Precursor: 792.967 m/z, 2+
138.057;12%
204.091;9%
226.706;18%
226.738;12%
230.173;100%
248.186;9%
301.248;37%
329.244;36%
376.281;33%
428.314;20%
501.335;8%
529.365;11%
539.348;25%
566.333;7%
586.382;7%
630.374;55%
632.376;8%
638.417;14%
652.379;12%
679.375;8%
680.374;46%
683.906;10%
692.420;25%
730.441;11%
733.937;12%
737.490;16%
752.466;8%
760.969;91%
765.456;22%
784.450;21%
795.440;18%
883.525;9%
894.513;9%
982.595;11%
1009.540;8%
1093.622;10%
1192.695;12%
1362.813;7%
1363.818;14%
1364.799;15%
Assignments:
376.281,y1 +K(+229.16)
539.348,y2 +Y
638.417,y3 +V
737.490,y4 +V
329.244,b1 +(+229.16)-V
428.314,b2 +V
529.365,b3 +T
586.382,b4 +G
1093.622,y8-CH4SO
1192.695,y9-CH4SO
883.525,b7-CH4SO
982.595,b8-CH4SO
301.248,a1
760.969,p-CH4SO 2+
784.450,p-NH3 2+
230.173,cleaved tag
Leading candidate: (+229.16)-VVTGM(+15.99)DVVYK(+229.16)
Reliability: 0.99
Chemical formula: C66[13C]8H123N13[15N]2O20S
Backbone bonds with an ion: 8 of 9
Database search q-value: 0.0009
Protein: Peptidyl-prolyl cis-trans isomerase CYP20-1 (CYP20-1, Q9SP02)
Location: 170-179
Order not shown by the fragments: M5-D6

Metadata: Sampled organism(s): Arabidopsis thaliana. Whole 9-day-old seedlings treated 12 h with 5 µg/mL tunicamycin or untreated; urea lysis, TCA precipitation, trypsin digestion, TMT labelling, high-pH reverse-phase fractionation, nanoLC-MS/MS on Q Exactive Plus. The sample: material: whole seedlings. The sample was digested using trypsin. The method of fragmentation was HCD.